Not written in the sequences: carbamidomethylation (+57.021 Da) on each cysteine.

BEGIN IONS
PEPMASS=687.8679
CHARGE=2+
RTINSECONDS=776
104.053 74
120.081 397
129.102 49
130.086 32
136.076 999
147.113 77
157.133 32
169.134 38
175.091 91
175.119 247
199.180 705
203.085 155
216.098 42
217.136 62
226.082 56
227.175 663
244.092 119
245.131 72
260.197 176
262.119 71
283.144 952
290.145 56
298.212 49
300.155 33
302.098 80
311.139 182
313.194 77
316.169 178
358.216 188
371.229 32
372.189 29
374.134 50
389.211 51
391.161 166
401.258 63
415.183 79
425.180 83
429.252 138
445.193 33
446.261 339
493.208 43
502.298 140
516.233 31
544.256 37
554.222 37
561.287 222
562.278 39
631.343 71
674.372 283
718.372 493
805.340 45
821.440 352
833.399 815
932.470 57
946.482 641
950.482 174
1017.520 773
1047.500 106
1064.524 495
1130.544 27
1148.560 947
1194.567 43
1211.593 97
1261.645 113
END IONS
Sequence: ILMAIDSELVDR, probability 99%
Modifications: none
Theoretical neutral mass: 1373.7225 Da
Matched intensity: 52%
Backbone bonds with an ion: 11 of 11
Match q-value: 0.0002
Residues the ladder does not order: none
Interpreted peaks: {"104.053": "M immonium", "175.091": "internal-MA-28", "175.119": "y1", "199.180": "a2", "203.085": "internal-MA", "217.136": "internal-LM-28", "227.175": "b2", "245.131": "internal-LM", "290.145": "y2", "300.155": "internal-AID", "316.169": "internal-LMA", "358.216": "b3", "372.189": "y3-17", "389.211": "y3", "401.258": "a4", "429.252": "b4", "445.193": "internal-IDSE", "502.298": "y4", "631.343": "y5", "718.372": "y6", "833.399": "y7", "946.482": "y8", "1017.520": "y9", "1130.544": "y10-18", "1148.560": "y10", "1261.645": "y11"}

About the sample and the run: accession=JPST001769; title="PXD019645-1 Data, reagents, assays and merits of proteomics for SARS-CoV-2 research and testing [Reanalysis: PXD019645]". Digestion was done with trypsin. MS used: Orbitrap Fusion Lumos.